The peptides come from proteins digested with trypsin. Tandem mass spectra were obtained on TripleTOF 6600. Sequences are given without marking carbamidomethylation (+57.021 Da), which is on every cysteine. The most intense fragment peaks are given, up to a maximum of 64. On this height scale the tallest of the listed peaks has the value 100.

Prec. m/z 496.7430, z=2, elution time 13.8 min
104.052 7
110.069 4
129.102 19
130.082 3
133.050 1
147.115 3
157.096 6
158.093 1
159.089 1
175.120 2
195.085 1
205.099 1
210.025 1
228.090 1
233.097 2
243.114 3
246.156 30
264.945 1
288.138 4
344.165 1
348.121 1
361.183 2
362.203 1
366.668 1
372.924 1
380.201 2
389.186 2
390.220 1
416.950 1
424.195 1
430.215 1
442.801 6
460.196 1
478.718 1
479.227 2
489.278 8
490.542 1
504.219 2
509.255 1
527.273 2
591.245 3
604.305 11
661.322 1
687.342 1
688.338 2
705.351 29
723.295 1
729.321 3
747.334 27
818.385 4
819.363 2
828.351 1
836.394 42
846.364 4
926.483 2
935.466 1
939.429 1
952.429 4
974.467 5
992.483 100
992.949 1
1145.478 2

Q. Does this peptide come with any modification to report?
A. No, there is none to report.

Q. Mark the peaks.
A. 175.120 y1 +R, 246.156 y2 +A, 361.183 y3 +D, 489.278 y4 +K, 604.305 y5 +D, 705.351 y6 +T, 836.394 y7 +M, 935.466 y8 +V, 157.096 b2 +GV, 288.138 b3 +M, 389.186 b4 +T, 747.334 b7 +DKD, 158.093 y1-NH3, 687.342 y6-H2O, 819.363 y7-NH3, 729.321 b7-H2O, 129.102 a2, 992.483 precursor, 205.099 int MT-CO, 233.097 int MT, 348.121 int MTD, 104.052 M immonium

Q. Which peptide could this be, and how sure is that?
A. GVMTDKDAR - 99%

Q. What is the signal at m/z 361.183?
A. That's y3 at m/z 361.183, in other words the last 3 residues (DAR), charge 1+.